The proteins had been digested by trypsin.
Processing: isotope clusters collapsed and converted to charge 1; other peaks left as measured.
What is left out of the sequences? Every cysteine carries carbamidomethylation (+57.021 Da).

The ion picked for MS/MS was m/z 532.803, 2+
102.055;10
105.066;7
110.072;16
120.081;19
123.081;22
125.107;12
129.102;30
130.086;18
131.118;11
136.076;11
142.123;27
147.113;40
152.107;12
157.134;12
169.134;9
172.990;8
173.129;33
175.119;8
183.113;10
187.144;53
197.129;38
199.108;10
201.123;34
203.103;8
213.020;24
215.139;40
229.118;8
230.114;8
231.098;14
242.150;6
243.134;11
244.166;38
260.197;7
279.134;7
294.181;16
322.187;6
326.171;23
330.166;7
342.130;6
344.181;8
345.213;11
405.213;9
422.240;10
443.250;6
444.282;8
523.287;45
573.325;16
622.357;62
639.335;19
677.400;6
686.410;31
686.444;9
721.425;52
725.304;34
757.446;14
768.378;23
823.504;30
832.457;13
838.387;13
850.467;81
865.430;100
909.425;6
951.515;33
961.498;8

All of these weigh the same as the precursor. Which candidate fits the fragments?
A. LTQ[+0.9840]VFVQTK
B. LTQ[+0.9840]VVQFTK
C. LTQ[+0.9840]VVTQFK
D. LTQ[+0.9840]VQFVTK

The answer is C. Matching the b and y ions to the spectrum gives 8 for A, 9 for B, 11 for C and 8 for D.

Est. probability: 99%
Peak assignments:
y7+ 850.467
y5+ 622.357
a2+ 187.144
y6+ 721.425
y4+ 523.287
y1+ 147.113
b2+ 215.139
b2-H2O+ 197.129
VT internal 201.123
VT-CO internal 173.129
y8+ 951.515
y1-H2O+ 129.102
b3-H2O+ 326.171
imm. F 120.081
y1-NH3+ 130.086
y2+ 294.181
TQ[+0.9840] internal 231.098
y7-H2O+ 832.457
VT-H2O internal 183.113
y3+ 422.240
y3-NH3+ 405.213
Q[+0.9840]V internal 229.118
b3+ 344.181
TQ internal 230.114
TQ[+0.9840]-CO internal 203.103
TQ[+0.9840]V internal 330.166
b4+ 443.250